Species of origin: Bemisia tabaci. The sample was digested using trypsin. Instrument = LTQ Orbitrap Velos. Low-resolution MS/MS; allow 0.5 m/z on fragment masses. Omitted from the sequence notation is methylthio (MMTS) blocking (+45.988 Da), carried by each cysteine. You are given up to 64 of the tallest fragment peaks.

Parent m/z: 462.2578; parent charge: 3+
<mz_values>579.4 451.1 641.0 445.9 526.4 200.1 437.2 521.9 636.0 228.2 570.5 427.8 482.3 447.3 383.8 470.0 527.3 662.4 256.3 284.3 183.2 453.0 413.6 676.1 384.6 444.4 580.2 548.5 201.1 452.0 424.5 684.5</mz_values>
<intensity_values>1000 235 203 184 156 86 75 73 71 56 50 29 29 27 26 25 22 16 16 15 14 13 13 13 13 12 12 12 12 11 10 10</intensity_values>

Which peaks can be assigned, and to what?
  579.4 y10++
  200.1 a2
  521.9 y9++
  636.0 y11++
  482.3 y4
  383.8 y7++

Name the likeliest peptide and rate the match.
NLDLYANVVHVK, secure, 99%

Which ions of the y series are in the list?
y4, y7, y9, y10 and y11.

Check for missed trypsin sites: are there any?
No site was missed.

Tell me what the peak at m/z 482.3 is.
m/z 482.3 corresponds to y4, i.e. the last 4 residues (VHVK), charge 1+.

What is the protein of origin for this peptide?
Isocitrate dehydrogenase [NAD] subunit, mitochondrial (BEMITA_LOCUS2042, A0A9P0A3A9), residues 134 to 145.